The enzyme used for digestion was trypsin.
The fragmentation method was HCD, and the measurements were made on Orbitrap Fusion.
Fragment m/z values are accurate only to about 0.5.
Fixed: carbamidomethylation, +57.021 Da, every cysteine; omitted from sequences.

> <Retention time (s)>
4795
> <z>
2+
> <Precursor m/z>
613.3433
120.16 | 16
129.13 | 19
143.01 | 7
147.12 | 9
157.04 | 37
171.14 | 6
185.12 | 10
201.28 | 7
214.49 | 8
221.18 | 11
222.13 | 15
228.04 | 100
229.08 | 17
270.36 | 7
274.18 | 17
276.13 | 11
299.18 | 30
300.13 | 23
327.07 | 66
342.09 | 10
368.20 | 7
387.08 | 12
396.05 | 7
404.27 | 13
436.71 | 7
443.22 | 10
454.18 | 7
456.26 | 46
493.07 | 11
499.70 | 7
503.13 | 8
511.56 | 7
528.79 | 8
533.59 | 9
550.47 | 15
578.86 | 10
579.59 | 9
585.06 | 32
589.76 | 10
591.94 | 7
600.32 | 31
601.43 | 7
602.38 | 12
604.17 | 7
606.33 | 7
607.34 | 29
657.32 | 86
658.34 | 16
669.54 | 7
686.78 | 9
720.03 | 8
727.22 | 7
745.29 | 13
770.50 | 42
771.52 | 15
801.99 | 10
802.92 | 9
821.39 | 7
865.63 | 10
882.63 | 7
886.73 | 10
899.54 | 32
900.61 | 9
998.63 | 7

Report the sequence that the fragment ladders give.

Precursor m/z = 613.3433, charge = 2+, neutral mass = 1224.672 Da.

From the C-terminus, the y series, with water plus one proton (19.018) as its origin:
y1 147.12: +128.10 = K/Q
y2 276.13: +129.01 = E
y3 404.27: +128.14 = K/Q
y4 503.13: +98.86 = V
y5 600.32: +97.19 = P
y6 657.32: +57.00 = G
y7 770.50: +113.18 = L/I
y8 899.54: +129.04 = E
y9 998.63: +99.09 = V
Gap from the last y ion to MH+: 227.05 = a gap that may be A + R, or K/Q + V, or L/I + N (this step gives no order)

Here is the b series, read from the N-terminus and starting from a proton (1.007):
b? 157.04: +156.03 = a gap that may be R, or G + V (this step gives no order)
b? 228.04: +71.00 = A
b? 327.07: +99.03 = V
b? 456.26: +129.19 = E

Combined: [156.03]AVELGPV(K/Q)E(K/Q). These steps give only the mass of each gap. Leu and Ile weigh the same, so both are written L.

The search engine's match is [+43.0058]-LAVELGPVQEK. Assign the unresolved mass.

156.03 = [+43.0058]-L (calculated 156.090)
Calculated mass 1224.671 Da; observed 1224.672 Da.

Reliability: 90%
Peaks accounted for: 147.12 (y1); 276.13 (y2); 404.27 (y3); 503.13 (y4); 600.32 (y5); 657.32 (y6); 770.50 (y7); 899.54 (y8); 998.63 (y9); 499.70 (y9^2); 157.04 (b1); 228.04 (b2); 327.07 (b3); 456.26 (b4); 387.08 (y3-NH3); 299.18 (a3); 129.13 (a1 or y1-H2O); 601.43 (y5+i); 658.34 (y6+i); 771.52 (y7+i); 900.61 (y8+i)